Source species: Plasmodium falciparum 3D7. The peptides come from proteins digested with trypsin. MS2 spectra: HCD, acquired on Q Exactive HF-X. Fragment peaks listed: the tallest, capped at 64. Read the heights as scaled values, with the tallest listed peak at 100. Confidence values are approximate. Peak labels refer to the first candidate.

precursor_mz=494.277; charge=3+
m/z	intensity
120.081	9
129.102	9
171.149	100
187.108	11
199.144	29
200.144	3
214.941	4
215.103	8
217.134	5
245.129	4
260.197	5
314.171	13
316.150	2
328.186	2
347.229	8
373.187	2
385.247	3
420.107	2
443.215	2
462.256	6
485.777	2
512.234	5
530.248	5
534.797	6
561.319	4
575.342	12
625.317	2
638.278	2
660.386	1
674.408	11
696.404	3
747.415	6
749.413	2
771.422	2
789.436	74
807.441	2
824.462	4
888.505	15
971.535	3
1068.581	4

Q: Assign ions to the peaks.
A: 120.081 Imm-F, 129.102 y1-H2O, 171.149 a2, 187.108 internal VD-CO, 199.144 b2, 215.103 internal VD, 217.134 internal PF-CO, 245.129 internal PF, 260.197 y2, 314.171 b3, 373.187 internal PFQ, 534.797 y9++, 696.404 y6, 807.441 y7-NH3, 824.462 y7, 971.535 y8, 1068.581 y9

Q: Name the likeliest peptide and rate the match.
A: VVDVPFQEVAHLK
Probability correct: 0.99

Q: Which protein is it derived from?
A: YTH domain-containing protein, putative (PF3D7_0309800, O77335), residues 117 to 129.

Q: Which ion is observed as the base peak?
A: m/z 171.149 corresponds to a2, i.e. the first 2 residues (VV), charge 1+, minus CO.